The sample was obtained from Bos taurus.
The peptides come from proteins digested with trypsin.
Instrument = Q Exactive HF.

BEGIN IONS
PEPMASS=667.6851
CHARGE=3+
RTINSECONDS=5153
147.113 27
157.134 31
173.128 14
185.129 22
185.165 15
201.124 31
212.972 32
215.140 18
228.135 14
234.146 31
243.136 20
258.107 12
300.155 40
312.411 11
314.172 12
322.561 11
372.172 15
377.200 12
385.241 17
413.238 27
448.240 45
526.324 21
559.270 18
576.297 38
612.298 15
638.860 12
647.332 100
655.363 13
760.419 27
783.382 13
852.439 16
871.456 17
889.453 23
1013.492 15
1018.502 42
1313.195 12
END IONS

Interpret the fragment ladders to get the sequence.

The neutral mass calculated from the precursor m/z 667.6851 and charge 3+ is 2000.033 Da.

y ions, from the C-terminus, starting at water plus a proton (19.018):
y1 147.113: +128.095 = K
y2 234.146: +87.033 = S
y3 377.200: +143.054 = E(+14.02)
y4 448.240: +71.040 = A
y5 576.297: +128.057 = Q
y6 647.332: +71.035 = A
y7 760.419: +113.087 = L/I
y8 889.453: +129.034 = E
y9 1018.502: +129.049 = E
Beyond the last y ion, up to the whole peptide (MH+): 982.54 = a gap of unknown composition

b series, read from the N-terminus, starting from a proton (1.007):
b2 185.129: +184.122 = a gap consistent with A + L/I
b3 300.155: +115.026 = D
b4 413.238: +113.083 = L/I
b5 526.324: +113.086 = L/I
b6 655.363: +129.039 = E

Between the cleavages of b 655.363 and y 1018.502, by the precursor mass: 328.18 = a gap of unknown composition

That gives [184.122 Da]DLLE[328.18 Da]EELAQAE(+14.02)SK; these steps do not settle the rest. L is written for L/I.

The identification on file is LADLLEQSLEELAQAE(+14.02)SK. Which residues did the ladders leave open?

184.122: LA, 184.121 by calculation
328.18: QSL, 328.175 by calculation
Calculated mass 2000.031 Da; observed 2000.033 Da.

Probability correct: 0.90
Labelled peaks:
| m/z | ion |
|---|---|
| 147.113 | y1 |
| 157.134 | a2 |
| 173.128 | internal-SL-CO |
| 185.129 | b2 |
| 201.124 | internal-SL |
| 215.140 | internal-LE-CO |
| 234.146 | y2 |
| 243.136 | internal-LE |
| 258.107 | internal-EQ |
| 300.155 | b3 |
| 314.172 | internal-ELA |
| 377.200 | y3 |
| 385.241 | a4 |
| 413.238 | b4 |
| 448.240 | y4 |
| 526.324 | b5 |
| 559.270 | y5-NH3 |
| 576.297 | y5 |
| 647.332 | y6 |
| 655.363 | b6 |
| 760.419 | y7 |
| 852.439 | b8-H2O |
| 871.456 | y8-H2O |
| 889.453 | y8 |
| 1018.502 | y9 |